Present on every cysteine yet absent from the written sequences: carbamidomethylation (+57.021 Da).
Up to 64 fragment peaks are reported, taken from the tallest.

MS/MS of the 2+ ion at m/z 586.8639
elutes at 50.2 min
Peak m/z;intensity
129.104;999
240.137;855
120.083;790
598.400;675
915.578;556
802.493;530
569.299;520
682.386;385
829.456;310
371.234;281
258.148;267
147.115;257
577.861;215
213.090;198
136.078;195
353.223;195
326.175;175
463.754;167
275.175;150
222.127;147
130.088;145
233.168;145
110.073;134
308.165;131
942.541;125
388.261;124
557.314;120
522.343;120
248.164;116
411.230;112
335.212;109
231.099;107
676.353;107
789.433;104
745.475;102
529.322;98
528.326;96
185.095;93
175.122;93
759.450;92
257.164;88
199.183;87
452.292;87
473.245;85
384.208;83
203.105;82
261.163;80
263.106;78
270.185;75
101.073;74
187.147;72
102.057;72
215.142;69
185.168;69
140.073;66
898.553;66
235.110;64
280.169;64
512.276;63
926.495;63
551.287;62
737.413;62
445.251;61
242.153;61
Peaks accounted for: 147.115 (y1) | 275.175 (y2) | 388.261 (y3) | 598.400 (y5) | 745.475 (y6) | 802.493 (y7) | 915.578 (y8) | 522.343 (y9 2+) | 258.148 (b2) | 371.234 (b3) | 898.553 (b8) | 129.104 (y1-H2O) | 130.088 (y1-NH3) | 257.164 (y2-H2O) | 240.137 (b2-H2O) | 353.223 (b3-H2O) | 411.230 (b4-NH3) | 557.314 (b5-H2O) | 102.057 (a1) | 577.861 (precursor-H2O 2+) | 242.153 (internal LQ) | 452.292 (internal PLLQ) | 101.073 (Q immonium) | 120.083 (F immonium)
Hits:
  EKLGFPLLQK: confident
Calculated monoisotopic mass: 1171.6965 Da
Intensity explained: 58%
Bonds covered: 8 of 9
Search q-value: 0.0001
Residues the ladder does not order: P6-L7
Apparently also in the isolation window: ETLFLGTYTK (2+), giving 231.099 (b2) | 248.164 (y2) | 512.276 (y4) | 569.299 (y5) | 682.386 (y6) | 829.456 (y7) | 942.541 (y8)

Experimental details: Sample conditions: material: bacterial cells; medium: meat simulation medium; time: exponential growth phase. Digestion: trypsin. MS instrument: Q Exactive HF-X | fragmentation: HCD.